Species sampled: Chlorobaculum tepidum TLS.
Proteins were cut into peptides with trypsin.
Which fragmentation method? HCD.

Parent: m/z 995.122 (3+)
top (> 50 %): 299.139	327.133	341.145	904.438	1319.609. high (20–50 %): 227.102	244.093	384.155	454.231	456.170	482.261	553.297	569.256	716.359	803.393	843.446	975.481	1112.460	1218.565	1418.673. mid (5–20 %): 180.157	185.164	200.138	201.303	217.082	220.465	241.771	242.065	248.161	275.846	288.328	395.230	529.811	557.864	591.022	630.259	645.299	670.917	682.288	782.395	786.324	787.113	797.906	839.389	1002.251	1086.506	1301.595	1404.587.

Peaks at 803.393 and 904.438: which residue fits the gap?
The two peaks differ by 101.045; this matches threonine (T), residue mass 101.048.

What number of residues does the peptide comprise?
Number of residues: 26.

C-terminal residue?
Lysine (K)

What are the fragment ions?
248.161: y2 +TK
395.230: y3 +F
482.261: y4 +S
553.297: y5 +A
716.359: y6 +Y
803.393: y7 +S
904.438: y8 +T
975.481: y9 +A
1218.565: y11 +DQ
1319.609: y12 +T
1418.673: y13 +V
327.133: b2 +YY
1112.460: b9
1086.506: y10-NH3
1301.595: y12-H2O
299.139: a2
217.082: int. TD
227.102: int. PE
244.093: int. EN
341.145: int. PEN
384.155: int. YYG
454.231: int. PENL
456.170: int. DPEN

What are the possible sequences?
YYYGYTSVDPENLVTDQATSYASFTK
Conf.: almost certain